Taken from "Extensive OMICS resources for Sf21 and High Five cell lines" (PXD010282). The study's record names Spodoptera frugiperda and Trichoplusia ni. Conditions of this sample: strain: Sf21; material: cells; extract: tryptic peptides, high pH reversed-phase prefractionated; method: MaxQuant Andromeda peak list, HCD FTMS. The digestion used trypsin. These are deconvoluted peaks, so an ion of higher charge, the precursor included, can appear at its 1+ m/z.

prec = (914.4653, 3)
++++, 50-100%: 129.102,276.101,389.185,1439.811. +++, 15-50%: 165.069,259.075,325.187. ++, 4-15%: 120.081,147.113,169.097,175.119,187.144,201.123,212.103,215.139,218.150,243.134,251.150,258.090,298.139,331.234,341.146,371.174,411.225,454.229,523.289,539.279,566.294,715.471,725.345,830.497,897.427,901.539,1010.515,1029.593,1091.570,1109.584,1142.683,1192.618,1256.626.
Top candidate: DLKPENILLDENM[Oxidation]HLQIADFGTAK
P(correct): 0.60
Alternatives: none of these - 0.40
What each peak is: 147.113 = y1; 218.150 = y2; 523.289 = y5; 129.102 = y1-18; 201.123 = a2; 120.081 = imm(F)